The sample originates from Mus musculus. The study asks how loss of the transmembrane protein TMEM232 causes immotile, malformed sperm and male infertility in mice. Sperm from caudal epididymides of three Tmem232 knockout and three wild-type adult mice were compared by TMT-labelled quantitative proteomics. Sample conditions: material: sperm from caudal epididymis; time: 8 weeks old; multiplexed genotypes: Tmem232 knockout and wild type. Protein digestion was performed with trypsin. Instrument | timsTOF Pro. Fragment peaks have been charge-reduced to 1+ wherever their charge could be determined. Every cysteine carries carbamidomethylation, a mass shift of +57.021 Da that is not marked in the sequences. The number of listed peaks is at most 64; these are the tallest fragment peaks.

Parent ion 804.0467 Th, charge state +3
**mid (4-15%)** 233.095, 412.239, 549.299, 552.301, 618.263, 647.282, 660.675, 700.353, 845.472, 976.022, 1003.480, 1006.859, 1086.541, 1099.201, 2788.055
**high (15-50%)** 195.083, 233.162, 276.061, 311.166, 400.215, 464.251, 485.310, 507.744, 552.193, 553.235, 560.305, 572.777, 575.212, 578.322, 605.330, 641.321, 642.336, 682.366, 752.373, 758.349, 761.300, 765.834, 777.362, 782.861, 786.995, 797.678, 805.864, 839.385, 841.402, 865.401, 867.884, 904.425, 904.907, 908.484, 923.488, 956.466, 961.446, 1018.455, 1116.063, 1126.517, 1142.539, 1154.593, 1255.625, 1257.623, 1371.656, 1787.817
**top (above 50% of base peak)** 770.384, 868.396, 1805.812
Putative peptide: GLYSALAGFCDIGESVEETVHR, highly likely, 90%
Chemical formula: C104H160N28O36S
Error: -3.6 ppm
Bond coverage: 8 of 21
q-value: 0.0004
Protein's organism: Mus musculus
Fragment matches: 1805.812 = y16; 770.384 = y6; 605.330 = b6; 752.373 = y6-H2O; 1142.539 = y10; 1787.817 = y16-H2O; 867.884 = y15 2+; 956.466 = y8; 839.385 = y14 2+; 765.834 = y13 2+; 1255.625 = y11